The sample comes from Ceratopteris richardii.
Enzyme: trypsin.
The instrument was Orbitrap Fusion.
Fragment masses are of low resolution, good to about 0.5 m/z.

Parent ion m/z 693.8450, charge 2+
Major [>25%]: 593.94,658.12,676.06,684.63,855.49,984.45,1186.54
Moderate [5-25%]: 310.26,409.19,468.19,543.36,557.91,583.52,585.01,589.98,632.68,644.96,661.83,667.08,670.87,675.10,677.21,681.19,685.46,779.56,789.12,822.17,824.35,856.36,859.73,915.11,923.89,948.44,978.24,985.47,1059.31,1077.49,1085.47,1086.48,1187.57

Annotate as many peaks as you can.
- 310.26: y2 +YK
- 409.19: y3 +V
- 855.49: y7
- 984.45: y8 +E
- 1085.47: y9 +T
- 543.36: y9^2
- 1186.54: y10 +T
- 593.94: y10^2
- 1077.49: b10
- 585.01: y10-H2O^2
- 684.63: p-H2O^2
- 856.36: y7 isotope
- 985.47: y8 isotope
- 1086.48: y9 isotope
- 1187.57: y10 isotope

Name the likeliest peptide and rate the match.
TVTTEGM[Oxidation]ELVYK
Reliability: 99%